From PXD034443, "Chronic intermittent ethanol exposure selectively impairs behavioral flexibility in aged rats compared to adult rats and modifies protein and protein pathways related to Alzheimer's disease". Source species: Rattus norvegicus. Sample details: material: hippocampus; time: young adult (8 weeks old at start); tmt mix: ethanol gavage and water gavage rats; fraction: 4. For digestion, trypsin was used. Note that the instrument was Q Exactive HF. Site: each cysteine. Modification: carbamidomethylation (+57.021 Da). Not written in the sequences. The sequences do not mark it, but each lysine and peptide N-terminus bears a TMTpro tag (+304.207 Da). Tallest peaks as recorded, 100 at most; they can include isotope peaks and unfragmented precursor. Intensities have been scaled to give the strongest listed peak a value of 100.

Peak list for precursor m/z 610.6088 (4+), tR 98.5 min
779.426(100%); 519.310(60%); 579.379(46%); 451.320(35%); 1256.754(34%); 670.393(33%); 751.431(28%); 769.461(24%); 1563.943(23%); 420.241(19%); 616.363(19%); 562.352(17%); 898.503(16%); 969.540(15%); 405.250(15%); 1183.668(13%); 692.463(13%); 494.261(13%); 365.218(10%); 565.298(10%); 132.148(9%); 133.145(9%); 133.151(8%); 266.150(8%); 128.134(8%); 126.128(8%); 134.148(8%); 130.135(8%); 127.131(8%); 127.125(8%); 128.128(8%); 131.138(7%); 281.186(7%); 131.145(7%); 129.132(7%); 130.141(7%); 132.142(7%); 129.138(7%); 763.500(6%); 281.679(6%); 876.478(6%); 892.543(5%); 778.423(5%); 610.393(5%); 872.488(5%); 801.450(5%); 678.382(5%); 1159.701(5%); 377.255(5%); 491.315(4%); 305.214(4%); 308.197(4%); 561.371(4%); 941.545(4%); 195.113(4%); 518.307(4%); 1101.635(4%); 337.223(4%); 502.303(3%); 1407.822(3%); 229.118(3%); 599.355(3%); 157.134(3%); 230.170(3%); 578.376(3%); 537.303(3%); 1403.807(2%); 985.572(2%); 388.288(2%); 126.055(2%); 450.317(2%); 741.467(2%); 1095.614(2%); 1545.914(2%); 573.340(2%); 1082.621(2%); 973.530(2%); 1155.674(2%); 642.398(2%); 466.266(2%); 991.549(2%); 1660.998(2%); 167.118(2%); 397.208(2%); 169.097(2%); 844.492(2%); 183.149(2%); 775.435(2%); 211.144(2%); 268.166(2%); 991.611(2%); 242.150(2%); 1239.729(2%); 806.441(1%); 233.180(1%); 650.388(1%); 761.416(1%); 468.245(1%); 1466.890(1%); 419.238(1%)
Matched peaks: y1 (451.320); y2 (579.379); y3 (692.463); y4 (763.500); y5 (892.543); y6 (991.611); y8 (1159.701); y9 (1256.754); y11 (1466.890); y12 (1563.943); y13 (1660.998); b1 (420.241); b2 (519.310); b3 (616.363); b4 (779.426); b5 (876.478); b6 (973.530); b8 (1183.668); y2-H2O (561.371); y2-NH3 (562.352); y2-NH3²⁺ (281.679); y9-NH3 (1239.729); b4-H2O (761.416); a2 (491.315); a4 (751.431); a8 (1155.674); PP-CO internal (167.118); PA internal (169.097); PL-CO internal (183.149); PP internal (195.113); PL internal (211.144); VE internal (229.118); IQ internal (242.150); PPA internal (266.150); PAV internal (268.166); PPL internal (308.197); PPAV internal (365.218); PAVE internal (397.208); PPPL internal (405.250); PAVEA internal (468.245); PPAVE internal (494.261); PPPLP internal (502.303); PPAVEA internal (565.298); PPLPPA internal (573.340); PPPLPP internal (599.355); cleaved tag (305.214); reporter (126.128); reporter (127.125); reporter (127.131); reporter (128.128); reporter (128.134); reporter (129.132); reporter (129.138); reporter (130.135); reporter (130.141); reporter (131.138); reporter (131.145); reporter (132.142); reporter (132.148); reporter (133.145); reporter (133.151); reporter (134.148)
Top candidate: DVPYPPPLPPAVEAIQK
Probability correct: 99%
Mods: only the fixed ones; Calculated monoisotopic mass: 2438.4070 Da; Precursor mass error: -0.4 ppm; Share of listed intensity explained: 78%; Bond coverage: 14 of 16; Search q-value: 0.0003; Order not fixed by the main ion series: P7-L8, P10-A11